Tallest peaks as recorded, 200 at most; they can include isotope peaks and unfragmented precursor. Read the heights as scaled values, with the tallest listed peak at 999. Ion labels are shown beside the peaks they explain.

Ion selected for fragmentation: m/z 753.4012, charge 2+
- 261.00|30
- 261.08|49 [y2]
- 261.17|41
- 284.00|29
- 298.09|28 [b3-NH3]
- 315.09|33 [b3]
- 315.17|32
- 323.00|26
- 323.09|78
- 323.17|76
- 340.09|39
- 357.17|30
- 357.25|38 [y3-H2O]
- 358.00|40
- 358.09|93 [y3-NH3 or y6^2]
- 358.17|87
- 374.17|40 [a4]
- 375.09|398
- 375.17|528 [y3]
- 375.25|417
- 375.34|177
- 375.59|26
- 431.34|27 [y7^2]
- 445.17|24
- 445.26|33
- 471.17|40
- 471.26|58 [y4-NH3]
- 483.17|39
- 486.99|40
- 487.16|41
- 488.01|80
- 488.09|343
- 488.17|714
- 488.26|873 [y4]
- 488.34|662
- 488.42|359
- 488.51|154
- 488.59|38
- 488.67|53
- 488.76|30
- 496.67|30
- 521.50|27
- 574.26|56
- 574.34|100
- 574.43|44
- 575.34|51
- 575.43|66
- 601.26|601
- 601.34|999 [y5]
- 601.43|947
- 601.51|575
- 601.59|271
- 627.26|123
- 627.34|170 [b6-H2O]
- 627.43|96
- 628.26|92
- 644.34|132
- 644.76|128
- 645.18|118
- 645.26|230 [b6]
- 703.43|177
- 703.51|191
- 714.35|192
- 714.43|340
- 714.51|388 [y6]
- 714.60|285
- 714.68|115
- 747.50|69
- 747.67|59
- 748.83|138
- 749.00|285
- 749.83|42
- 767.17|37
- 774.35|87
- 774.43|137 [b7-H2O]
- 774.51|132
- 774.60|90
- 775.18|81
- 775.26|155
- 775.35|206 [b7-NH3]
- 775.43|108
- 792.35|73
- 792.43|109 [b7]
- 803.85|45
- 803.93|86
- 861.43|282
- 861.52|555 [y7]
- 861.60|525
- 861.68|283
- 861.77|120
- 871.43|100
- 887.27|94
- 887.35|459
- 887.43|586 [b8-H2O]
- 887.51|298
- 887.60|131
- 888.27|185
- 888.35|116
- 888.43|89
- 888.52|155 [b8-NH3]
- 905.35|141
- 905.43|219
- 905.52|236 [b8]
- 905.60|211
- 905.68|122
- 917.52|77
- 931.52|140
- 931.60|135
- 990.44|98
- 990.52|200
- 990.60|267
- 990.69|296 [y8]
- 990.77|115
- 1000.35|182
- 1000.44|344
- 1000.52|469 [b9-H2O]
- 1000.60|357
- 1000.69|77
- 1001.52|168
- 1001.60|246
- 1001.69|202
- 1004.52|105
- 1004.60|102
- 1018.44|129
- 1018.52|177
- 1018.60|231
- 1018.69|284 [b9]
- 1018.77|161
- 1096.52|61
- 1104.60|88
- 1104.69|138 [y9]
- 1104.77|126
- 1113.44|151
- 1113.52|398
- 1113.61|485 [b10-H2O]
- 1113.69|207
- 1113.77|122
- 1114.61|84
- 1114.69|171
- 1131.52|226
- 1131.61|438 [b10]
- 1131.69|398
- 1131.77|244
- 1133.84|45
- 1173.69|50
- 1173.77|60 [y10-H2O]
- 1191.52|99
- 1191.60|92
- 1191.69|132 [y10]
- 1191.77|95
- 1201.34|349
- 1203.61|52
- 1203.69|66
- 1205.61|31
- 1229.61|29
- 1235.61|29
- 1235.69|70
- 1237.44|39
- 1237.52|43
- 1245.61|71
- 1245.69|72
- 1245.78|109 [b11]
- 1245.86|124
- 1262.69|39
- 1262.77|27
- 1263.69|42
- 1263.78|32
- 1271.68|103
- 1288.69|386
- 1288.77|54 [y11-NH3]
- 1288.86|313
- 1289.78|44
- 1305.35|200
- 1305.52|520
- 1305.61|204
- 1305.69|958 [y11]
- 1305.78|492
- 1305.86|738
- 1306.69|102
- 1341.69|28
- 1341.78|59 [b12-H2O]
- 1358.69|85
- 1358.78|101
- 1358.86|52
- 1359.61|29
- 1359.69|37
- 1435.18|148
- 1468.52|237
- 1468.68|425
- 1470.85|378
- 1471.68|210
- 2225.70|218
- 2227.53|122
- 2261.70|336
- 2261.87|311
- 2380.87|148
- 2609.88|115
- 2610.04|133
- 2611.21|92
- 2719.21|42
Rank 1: SINSNEFIIINNK (confident, 99%)
Modifications: none | Molecular formula: C66H108N18O22 | Calculated monoisotopic mass: 1504.7886 Da | Precursor error: -0.5 ppm | Share of listed intensity explained: 25% | Backbone bonds with an ion: 10 of 12 | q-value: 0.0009 | Observed mass: 1504.788 Da | Order not fixed by the main ion series: S1-I2, N12-K13

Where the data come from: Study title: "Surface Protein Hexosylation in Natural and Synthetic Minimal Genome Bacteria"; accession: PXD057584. Species in the dataset: Mycoplasmoides genitalium G37 and Mycoplasma mycoides subsp. capri str. GM12. Proteins were proteolysed with trypsin. Measurements were performed with LTQ Orbitrap Velos Pro as the instrument. Fragment masses are of low resolution, good to about 0.5 m/z.